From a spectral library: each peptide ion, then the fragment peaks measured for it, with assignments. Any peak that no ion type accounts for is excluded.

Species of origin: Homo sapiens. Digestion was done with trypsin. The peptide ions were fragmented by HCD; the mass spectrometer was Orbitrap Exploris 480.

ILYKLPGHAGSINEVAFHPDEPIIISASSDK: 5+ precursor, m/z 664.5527
120.081	0.30 [imm. F]
129.103	0.30 [y1-H2O]
130.086	0.06 [y1-NH3]
131.082	0.08 [int. SA-CO]
136.076	0.16 [imm. Y]
147.113	0.12 [y1]
159.077	0.10 [int. SA]
173.129	0.08 [int. SI-CO]
199.181	0.39 [a2]
201.124	0.12 [int. SI]
227.176	0.27 [b2]
262.140	0.10 [y2]
292.168	0.10 [int. YK]
342.129	0.10 [int. PDE]
349.171	0.12 [y3]
354.182	0.06 [y7^2+]
390.240	0.06 [b3]
436.203	0.26 [y4]
439.180	0.13 [int. PDEP]
461.780	0.08 [b8^2+]
507.241	0.25 [y5]
560.320	0.07 [b11-H2O^2+]
569.328	0.06 [b11^2+]
594.273	1.00 [y6]
631.424	0.14 [b5]
682.889	0.07 [b13^2+]
689.346	0.07 [y7-H2O]
707.357	0.68 [y7]
720.712	0.11 [b20^3+]
747.411	0.13 [b14^2+]
763.728	0.54 [b21^3+]
796.082	0.41 [b22^3+]
820.441	0.30 [y8]
832.455	0.09 [b16^2+]
833.774	0.09 [b23^3+]
974.528	0.14 [b18^2+]
1145.093	0.10 [b21^2+]
1250.157	0.13 [b23^2+]
Confidence in the match: 99%